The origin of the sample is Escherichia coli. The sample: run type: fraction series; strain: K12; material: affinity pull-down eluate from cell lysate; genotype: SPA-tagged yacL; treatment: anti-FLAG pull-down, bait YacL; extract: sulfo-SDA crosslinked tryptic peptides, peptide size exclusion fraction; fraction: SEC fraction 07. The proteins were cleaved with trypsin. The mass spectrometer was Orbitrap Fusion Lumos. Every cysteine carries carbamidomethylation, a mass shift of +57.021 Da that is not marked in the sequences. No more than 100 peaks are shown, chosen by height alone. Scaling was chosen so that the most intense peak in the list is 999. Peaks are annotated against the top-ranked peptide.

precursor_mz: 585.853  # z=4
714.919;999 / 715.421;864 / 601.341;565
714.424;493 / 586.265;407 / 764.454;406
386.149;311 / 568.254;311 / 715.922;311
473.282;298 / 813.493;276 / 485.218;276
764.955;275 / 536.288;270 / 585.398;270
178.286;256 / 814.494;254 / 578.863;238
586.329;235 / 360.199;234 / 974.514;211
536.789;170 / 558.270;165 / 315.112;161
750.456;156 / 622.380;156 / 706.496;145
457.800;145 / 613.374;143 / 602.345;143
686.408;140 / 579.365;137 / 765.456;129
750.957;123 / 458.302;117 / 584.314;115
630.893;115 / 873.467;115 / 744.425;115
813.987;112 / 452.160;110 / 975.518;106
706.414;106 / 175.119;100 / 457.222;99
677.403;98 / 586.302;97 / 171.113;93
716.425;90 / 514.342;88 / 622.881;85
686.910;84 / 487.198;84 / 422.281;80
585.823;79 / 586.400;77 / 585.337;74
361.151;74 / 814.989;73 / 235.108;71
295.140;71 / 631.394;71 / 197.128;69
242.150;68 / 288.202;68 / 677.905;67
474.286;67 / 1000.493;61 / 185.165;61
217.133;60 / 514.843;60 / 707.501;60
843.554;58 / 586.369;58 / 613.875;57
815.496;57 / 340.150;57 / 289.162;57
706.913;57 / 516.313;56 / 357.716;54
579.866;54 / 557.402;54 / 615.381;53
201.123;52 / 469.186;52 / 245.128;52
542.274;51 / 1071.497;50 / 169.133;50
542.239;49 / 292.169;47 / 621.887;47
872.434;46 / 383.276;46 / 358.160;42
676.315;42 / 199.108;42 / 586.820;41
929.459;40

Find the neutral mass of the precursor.
Using (m/z − 1.00728) × 4, the mass is 2339.383 Da.

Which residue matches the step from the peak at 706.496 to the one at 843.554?
The spacing comes out at 137.058. That corresponds to histidine (H), residue mass 137.059.

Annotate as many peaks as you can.
175.119 (y1) | 289.162 (y2) | 360.199 (y3) | 473.282 (y4) | 601.341 (y5) | 714.424 (y6) | 357.716 (y6++) | 813.493 (y7) | 383.276 (b3) | 706.496 (b6) | 843.554 (b7) | 422.281 (b7++) | 457.800 (b8++) | 514.342 (b9++) | 578.863 (b10++) | 622.380 (b11++) | 686.408 (b12++) | 714.919 (b13++) | 764.454 (b14++) | 288.202 (b5-H2O++) | 613.374 (b11-H2O++) | 677.403 (b12-H2O++) | 242.150 (internal-IQ) | 458.302 (b8++ isotope) | 474.286 (y4 isotope) | 514.843 (b9++ isotope) | 579.365 (b10++ isotope) | 579.866 (b10++ 2nd isotope) | 602.345 (y5 isotope) | 613.875 (b11-H2O++ isotope) | 622.881 (b11++ isotope) | 677.905 (b12-H2O++ isotope) | 686.910 (b12++ isotope) | 707.501 (b6 isotope) | 715.421 (b13++ isotope) | 715.922 (b13++ 2nd isotope) | 716.425 (b13++ 3rd isotope) | 764.955 (b14++ isotope) | 765.456 (b14++ 2nd isotope) | 814.494 (y7 isotope) | 815.496 (y7 2nd isotope)

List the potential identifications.
RLLPLIHALESQGVVIQLANR (confident)

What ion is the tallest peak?
Identity of m/z 714.919: b13++ - the first 13 residues (RLLPLIHALESQG), charge 2+.

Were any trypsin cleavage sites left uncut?
Yes; the enzyme missed 1, after R1.

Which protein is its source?
23S rRNA (guanosine-2'-O-)-methyltransferase RlmB (rlmB, P63179), residues 35 to 55.